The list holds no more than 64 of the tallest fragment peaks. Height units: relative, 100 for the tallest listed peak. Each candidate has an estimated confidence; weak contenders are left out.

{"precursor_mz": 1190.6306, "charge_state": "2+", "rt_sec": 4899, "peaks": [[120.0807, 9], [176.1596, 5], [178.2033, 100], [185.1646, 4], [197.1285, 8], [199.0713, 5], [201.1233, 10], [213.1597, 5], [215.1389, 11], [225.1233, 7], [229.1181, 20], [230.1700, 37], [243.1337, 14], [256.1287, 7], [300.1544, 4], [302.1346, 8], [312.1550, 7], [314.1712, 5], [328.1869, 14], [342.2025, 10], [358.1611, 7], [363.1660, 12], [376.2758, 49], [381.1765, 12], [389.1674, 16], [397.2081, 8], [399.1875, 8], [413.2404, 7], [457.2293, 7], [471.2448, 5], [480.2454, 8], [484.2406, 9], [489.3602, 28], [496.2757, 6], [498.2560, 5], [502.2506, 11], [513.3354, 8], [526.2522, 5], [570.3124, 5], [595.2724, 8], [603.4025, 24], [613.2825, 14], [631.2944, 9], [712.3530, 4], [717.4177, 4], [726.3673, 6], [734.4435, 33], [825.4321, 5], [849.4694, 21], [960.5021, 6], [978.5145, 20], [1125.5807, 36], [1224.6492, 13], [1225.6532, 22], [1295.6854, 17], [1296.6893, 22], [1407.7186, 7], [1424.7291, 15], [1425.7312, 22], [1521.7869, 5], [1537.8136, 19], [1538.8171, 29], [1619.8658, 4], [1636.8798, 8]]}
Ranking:
* ELSSVDLVIEAVFEDMNLK[TMT6plex] 0.99
Monoisotopic mass: 2379.2446 Da
Precursor error: +0.9 ppm
Intensity explained: 69%
Protein match: Peroxisomal bifunctional enzyme (Ehhadh, Q9DBM2)
Location: 366-384
Observed mass: 2379.247 Da
Stretches of unproven order: E1-L2, S3-D6
Fragment assignments: 120.0807 (imm F); 185.1646 (internal LV-28); 201.1233 (internal LS); 213.1597 (internal LV); 215.1389 (a2); 225.1233 (b2-18); 229.1181 (internal DL); 230.1700 (whole tag); 243.1337 (b2); 300.1544 (internal EAV); 302.1346 (internal SVD); 312.1550 (b3-18); 314.1712 (internal IEA); 328.1869 (internal VDL); 342.2025 (internal VIE); 376.2758 (y1); 389.1674 (internal SSVD); 399.1875 (b4-18); 413.2404 (internal VIEA); 489.3602 (y2); 498.2560 (b5-18); 603.4025 (y3); 613.2825 (b6-18); 631.2944 (b6); 717.4177 (y4-17); 726.3673 (b7-18); 734.4435 (y4); 825.4321 (b8-18); 849.4694 (y5); 960.5021 (y6-18); 978.5145 (y6); 1125.5807 (y7); 1224.6492 (y8); 1295.6854 (y9); 1296.6893 (y9 M+1); 1424.7291 (y10); 1425.7312 (y10 M+1); 1537.8136 (y11); 1538.8171 (y11 M+1); 1619.8658 (y12-17); 1636.8798 (y12)

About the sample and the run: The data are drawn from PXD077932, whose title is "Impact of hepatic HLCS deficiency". Derived from Mus musculus. The sample: run type: fraction series; material: liver; genotype: Hlcs floxed; time: 24 h fasted; tmt mix: eGFP-injected control and iCre-injected Hlcs liver knockout; fraction: 1. Protein cleavage by trypsin. Instrument = Orbitrap Fusion Lumos; fragmentation = HCD.